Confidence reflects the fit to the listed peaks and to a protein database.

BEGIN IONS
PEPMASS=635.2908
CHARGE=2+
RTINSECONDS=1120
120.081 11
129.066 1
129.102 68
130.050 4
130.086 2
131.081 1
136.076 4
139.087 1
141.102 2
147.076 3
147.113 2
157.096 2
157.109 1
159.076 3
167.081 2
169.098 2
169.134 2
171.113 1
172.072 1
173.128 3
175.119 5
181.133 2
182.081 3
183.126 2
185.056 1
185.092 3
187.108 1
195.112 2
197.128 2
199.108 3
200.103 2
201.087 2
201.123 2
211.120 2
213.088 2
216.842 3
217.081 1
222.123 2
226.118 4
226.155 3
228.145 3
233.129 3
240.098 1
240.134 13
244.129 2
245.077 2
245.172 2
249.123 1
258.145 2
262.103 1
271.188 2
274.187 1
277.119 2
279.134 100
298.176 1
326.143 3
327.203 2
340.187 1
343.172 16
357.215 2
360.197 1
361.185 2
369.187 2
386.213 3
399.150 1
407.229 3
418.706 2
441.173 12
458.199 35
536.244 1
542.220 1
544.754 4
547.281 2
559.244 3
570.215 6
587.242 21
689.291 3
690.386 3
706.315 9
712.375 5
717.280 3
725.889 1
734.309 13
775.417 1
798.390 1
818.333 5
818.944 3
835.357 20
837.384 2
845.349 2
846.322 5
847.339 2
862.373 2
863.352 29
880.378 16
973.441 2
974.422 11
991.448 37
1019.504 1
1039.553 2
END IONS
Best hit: RADDEFEKPY
Chance of being right: 99%
PTMs: none
Formula: C56H80N14O20
Calculated monoisotopic mass: 1268.5673 Da
Cleavages seen: 8 of 9
Precursor neutral mass: 1268.567 Da
Specificity: one end was not made by the enzyme
Stretches of unproven order: R1-A2
Assigned peaks: 120.08 [imm(F)], 136.08 [imm(Y)], 182.08 [y1], 211.12 [b2-NH3], 217.08 [int(DE-CO)], 226.16 [int(KP)], 228.15 [b2], 240.13 [int(EK-H2O)], 245.08 [int(DE)], 249.12 [int(EF-CO)], 258.15 [int(EK)], 277.12 [int(EF)], 279.13 [y2], 326.14 [b3-NH3], 343.17 [b3], 407.23 [y3], 441.17 [b4-NH3], 458.20 [b4], 536.24 [b9-NH3^2], 544.75 [b9^2], 559.24 [a5], 570.22 [b5-NH3], 587.24 [b5], 706.32 [a6], 717.28 [b6-NH3], 734.31 [b6], 835.36 [a7], 845.35 [b7-H2O], 846.32 [b7-NH3], 863.35 [b7], 973.44 [b8-H2O], 974.42 [b8-NH3], 991.45 [b8]

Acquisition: The study profiles surface-exposed and secreted proteins of allergenic fungal conidia by trypsin shaving, comparing the Aspergillus fumigatus surface proteome across growth temperatures and germination stages, and extends the comparison to Alternaria alternata, Penicillium rubens and Cladosporium herbarum. Sample conditions: organism: Alternaria alternata; material: resting conidia. Digestion protease: trypsin. Data were collected on Q Exactive.